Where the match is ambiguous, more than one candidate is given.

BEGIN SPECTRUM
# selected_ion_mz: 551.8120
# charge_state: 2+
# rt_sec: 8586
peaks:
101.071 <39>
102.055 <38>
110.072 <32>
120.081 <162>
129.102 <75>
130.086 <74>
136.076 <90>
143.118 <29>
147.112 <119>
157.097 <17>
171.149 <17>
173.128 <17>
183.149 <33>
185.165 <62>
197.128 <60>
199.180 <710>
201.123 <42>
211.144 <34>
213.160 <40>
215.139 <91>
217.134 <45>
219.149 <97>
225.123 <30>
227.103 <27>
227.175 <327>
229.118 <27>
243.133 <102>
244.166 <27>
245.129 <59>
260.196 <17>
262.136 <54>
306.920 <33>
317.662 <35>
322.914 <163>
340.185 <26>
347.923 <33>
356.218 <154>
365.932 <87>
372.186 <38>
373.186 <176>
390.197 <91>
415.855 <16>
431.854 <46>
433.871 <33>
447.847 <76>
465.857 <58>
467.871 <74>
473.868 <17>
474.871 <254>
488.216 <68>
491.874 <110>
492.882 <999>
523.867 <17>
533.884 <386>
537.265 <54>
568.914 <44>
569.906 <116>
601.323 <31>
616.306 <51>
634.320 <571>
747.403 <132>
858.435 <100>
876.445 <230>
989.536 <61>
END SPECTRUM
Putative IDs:
* IIELPFQN(+0.98)K	0.95
Mods: deamidation on N8
Monoisotopic mass: 1101.6070 Da
Precursor error: +2.2 ppm
Bond coverage: 8 of 8
Protein: Serpin B5 (SERPINB5, P36952)
Protein positions: 216-224
Organism: Homo sapiens
Order not shown by the fragments: none
Annotation:
  199.180 a2
  634.320 y5
  227.175 b2
  876.445 y7
  373.186 int. PFQ
  120.081 imm(F)
  356.218 b3
  747.403 y6
  147.112 y1
  243.133 int. IE
  858.435 y7-H2O
  390.197 y3
  215.139 int. IE-CO
  129.102 y1-H2O
  130.086 y1-NH3
  488.216 int. PFQN(+0.98)
  989.536 y8
  245.129 int. PF
  537.265 y4
  262.136 y2
  217.134 int. PF-CO
  101.071 imm(Q)
  102.055 imm(E)
  372.186 y3-H2O
  317.662 y5++
  211.144 int. LP
  183.149 int. LP-CO
  225.123 int. IE-H2O
  340.185 int. ELP

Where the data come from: The sample originates from Homo sapiens. The sample: material: colorectal tissue, microdissected cells (FFPE); clinical group: adenoma. Peptides were generated by digestion with trypsin. The experiment used HCD for fragmentation.